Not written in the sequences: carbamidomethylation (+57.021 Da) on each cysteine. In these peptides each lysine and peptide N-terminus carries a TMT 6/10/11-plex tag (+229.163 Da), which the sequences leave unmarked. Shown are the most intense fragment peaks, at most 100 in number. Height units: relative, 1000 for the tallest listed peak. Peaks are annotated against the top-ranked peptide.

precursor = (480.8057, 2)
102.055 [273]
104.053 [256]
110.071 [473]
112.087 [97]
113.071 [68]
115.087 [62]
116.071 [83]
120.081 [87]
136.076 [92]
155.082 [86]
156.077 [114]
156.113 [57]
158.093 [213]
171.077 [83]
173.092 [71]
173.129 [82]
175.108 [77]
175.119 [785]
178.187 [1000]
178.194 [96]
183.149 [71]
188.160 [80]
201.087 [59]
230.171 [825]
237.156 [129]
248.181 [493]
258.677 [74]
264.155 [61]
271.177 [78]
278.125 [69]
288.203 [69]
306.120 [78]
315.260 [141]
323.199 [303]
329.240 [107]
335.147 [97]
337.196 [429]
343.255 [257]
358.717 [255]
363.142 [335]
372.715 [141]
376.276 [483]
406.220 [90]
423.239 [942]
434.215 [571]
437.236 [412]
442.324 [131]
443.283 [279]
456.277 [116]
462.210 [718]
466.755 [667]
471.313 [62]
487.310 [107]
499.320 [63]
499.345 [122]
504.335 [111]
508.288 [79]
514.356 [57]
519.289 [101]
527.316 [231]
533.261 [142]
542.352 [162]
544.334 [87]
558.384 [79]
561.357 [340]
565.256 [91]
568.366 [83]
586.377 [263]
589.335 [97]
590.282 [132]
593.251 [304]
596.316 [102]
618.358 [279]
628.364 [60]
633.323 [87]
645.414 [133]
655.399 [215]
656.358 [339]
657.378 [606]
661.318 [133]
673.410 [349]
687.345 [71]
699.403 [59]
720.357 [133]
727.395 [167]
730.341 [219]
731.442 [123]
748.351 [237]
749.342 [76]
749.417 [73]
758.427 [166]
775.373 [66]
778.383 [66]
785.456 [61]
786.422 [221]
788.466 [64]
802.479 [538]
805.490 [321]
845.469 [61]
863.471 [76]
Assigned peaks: 175.119 y1 +R | 288.203 y2 +L | 519.289 y5 +GSS | 618.358 y6 +V | 343.255 b1 +L | 442.324 b2 +V | 499.345 b3 +G | 586.377 b4 +S | 673.410 b5 +S | 158.093 y1-NH3 | 271.177 y2-NH3 | 568.366 b4-H2O | 655.399 b5-H2O | 315.260 a1 | 558.384 a4 | 645.414 a5 | 112.087 immonium R-NH3 | 230.171 intact tag
Interpretation: LVGSSLR (0.98)
Modifications: only the fixed ones
Explained intensity: 21%
Bonds covered: 6 of 6
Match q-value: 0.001

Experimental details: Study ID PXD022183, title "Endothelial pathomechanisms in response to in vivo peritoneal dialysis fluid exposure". The sample was obtained from Homo sapiens. The study examines how exposure to conventional glucose-based peritoneal dialysis fluid changes the proteome of peritoneal vascular endothelium. Omental arterioles were micro-dissected from biopsies of children on peritoneal dialysis and of age-matched controls with normal renal function, then compared by TMT multiplexed proteomics; a parallel in vitro endothelial cell model tested dialysis fluid with and without alanyl-glutamine. Protein digestion was performed with trypsin. Acquisition: HCD on Q Exactive.